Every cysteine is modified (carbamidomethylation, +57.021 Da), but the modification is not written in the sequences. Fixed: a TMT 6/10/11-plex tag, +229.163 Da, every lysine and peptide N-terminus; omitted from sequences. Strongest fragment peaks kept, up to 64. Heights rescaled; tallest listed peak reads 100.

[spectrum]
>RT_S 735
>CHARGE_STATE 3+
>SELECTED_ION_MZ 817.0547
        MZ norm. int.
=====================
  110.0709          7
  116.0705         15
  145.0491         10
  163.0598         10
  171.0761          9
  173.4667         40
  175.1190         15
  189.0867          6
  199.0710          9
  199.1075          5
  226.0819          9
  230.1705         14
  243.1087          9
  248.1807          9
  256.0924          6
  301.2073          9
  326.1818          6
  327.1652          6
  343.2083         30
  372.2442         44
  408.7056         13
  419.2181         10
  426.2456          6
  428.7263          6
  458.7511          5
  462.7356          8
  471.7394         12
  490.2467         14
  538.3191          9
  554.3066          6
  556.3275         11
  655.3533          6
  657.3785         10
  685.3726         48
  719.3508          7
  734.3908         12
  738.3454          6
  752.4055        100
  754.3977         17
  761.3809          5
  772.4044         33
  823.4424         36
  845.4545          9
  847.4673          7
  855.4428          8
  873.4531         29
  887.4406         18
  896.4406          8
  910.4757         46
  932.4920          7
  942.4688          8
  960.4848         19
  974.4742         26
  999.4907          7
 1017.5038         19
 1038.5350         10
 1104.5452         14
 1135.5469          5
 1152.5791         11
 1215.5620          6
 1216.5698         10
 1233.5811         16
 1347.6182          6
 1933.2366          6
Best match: AAPSESTSGSENQSAPTQM(ox)PAR
Match confidence: 99%
Chemical formula: C95[13C]4H162N29[15N]O40S; Mass error: +1.3 ppm; Share of listed intensity explained: 78%; Source protein: C2H2-type transcription factor MSN2 (CTHT_0009360, G0S0A8); Location: 425-446; Species: Chaetomium thermophilum; Precursor neutral mass: 2448.142 Da
What each peak is: y_1 = 175.1190, y_3 = 343.2083, y_4 = 490.2467, y_6 = 719.3508, y_7^2 = 408.7056, y_8 = 887.4406, y_9 = 974.4742, y_11 = 1216.5698, b_1 = 301.2073, b_2 = 372.2442, b_4 = 556.3275, b_5 = 685.3726, b_6 = 772.4044, b_7 = 873.4531, b_8 = 960.4848, b_9 = 1017.5038, b_10 = 1104.5452, b_11 = 1233.5811, b_12 = 1347.6182, y_3-17 = 326.1818, y_4-64 = 426.2456, y_5-64 = 554.3066, y_6-64 = 655.3533, y_7-64 = 752.4055, y_8-64 = 823.4424, y_9-64 = 910.4757, y_10-64 = 1038.5350, y_11-64 = 1152.5791, b_4-18 = 538.3191, b_6-18 = 754.3977, b_7-18 = 855.4428, b_8-18 = 942.4688, b_9-18 = 999.4907, b_11-18 = 1215.5620, a_5 = 657.3785, a_7 = 845.4545, a_8 = 932.4920, int ST-18 = 171.0761, int ST = 189.0867, int PT = 199.1075, int NQ = 243.1087, int PTQ = 327.1652, intact tag = 230.1705

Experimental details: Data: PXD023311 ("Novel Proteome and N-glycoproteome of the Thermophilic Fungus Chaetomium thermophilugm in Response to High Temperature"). Origin (species): Thermochaetoides thermophila. Sample details: strain: CGMCC 3.17990; material: mycelium; medium: CCM medium; time: 3 days growth; temperature: 30, 50 and 55 °C mixed in one TMT set; fraction: 2. Proteins were subjected to digestion with trypsin. Mass spectrometer Q Exactive Plus, fragmentation HCD.